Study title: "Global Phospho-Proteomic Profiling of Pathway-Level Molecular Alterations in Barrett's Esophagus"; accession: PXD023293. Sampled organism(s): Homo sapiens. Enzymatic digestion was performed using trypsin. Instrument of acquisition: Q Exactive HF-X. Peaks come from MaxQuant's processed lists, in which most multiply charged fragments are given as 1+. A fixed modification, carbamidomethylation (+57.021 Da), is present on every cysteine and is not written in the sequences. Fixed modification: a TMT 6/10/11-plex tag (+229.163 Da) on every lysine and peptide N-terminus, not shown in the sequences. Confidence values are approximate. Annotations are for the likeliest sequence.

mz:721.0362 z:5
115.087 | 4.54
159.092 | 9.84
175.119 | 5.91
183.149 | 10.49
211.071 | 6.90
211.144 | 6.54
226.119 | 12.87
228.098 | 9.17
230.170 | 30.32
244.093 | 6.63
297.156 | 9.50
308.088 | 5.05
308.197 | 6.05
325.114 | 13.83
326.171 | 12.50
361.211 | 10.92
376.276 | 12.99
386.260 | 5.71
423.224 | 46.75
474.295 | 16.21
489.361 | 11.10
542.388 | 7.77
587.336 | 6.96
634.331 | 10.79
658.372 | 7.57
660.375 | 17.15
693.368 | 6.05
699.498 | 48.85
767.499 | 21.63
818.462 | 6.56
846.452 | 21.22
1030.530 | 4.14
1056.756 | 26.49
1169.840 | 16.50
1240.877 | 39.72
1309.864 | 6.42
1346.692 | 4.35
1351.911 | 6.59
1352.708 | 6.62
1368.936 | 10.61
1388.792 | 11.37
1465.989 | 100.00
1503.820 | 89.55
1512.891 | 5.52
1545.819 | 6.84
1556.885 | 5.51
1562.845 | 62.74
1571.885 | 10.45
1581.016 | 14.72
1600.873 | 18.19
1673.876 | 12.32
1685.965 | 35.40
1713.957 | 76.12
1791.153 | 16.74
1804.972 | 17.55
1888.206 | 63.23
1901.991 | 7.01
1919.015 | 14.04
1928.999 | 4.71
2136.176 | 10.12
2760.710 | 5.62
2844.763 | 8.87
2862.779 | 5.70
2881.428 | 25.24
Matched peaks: 159.092 imm(W), 183.149 internal PL-28, 211.144 internal PL, 226.119 internal PQ, 230.170 cleaved tag, 297.156 internal PQA, 308.197 internal PLP, 326.171 internal DPL, 361.211 b1, 376.276 y1, 423.224 internal DPLP, 474.295 b2, 489.361 y2, 542.388 internal AIK, 587.336 internal NKD, 658.372 internal ANKD, 660.375 b3, 699.498 y4, 767.499 internal PQAIK, 818.462 a4, 846.452 b4, 1056.756 y5, 1169.840 y6, 1240.877 y7, 1351.911 y8-17, 1368.936 y8, 1388.792 b7, 1465.989 y9, 1503.820 b8, 1581.016 y10, 1600.873 b9, 1685.965 a10, 1713.957 b10, 1791.153 y12, 1888.206 y13, 2136.176 b14
Plausible peptides:
- MIWWANKDPLPPLDPQAIKPILK - 0.99
Share of listed intensity explained: 75% | Backbone bonds with an ion: 18 of 22 | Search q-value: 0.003 | From protein: Stalled ribosome sensor GCN1 (GCN1, Q92616) | Neutral mass: 3600.145 Da | Residues whose order the peaks leave open: A5-K7, P12-L13, P20-I21